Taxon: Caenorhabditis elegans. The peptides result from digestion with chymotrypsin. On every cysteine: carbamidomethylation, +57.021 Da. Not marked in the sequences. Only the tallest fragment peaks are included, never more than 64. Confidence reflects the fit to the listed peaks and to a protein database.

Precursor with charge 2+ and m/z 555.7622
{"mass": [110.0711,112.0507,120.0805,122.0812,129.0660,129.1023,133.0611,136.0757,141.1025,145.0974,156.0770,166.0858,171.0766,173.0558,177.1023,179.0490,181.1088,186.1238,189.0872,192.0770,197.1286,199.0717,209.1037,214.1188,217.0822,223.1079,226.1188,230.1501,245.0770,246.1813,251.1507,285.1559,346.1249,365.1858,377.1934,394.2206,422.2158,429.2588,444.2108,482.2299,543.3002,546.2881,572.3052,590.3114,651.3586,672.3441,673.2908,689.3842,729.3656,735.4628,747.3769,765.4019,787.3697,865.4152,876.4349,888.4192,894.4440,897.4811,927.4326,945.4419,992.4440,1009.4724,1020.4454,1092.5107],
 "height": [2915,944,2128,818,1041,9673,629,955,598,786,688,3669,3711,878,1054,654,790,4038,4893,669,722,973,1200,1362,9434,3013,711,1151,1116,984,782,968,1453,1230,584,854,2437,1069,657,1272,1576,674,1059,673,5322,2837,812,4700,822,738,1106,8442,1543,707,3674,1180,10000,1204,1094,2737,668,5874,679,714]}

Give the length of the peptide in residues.
Residue count: 10.

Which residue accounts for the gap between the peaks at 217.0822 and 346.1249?
Observed difference: 129.0427. Matching residue: glutamate (E). Residue mass: 129.0426.

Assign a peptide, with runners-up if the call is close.
  TDENGRSKGF | 0.99

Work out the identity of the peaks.
894.44 = y8, 217.08 = b2, 765.40 = y7, 1009.47 = y9, 651.36 = y6, 189.09 = a2, 186.12 = internal KG, 876.43 = y8-H2O, 166.09 = y1, 223.11 = y2, 945.44 = b9, 120.08 = F immonium, 346.12 = b3, 888.42 = b8, 245.08 = internal DE, 927.43 = b9-H2O, 429.26 = internal GRSK, 199.07 = b2-H2O, 673.29 = b6, 992.44 = y9-NH3

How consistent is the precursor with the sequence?
The error is -0.3 ppm relative to the theoretical m/z of 555.7624.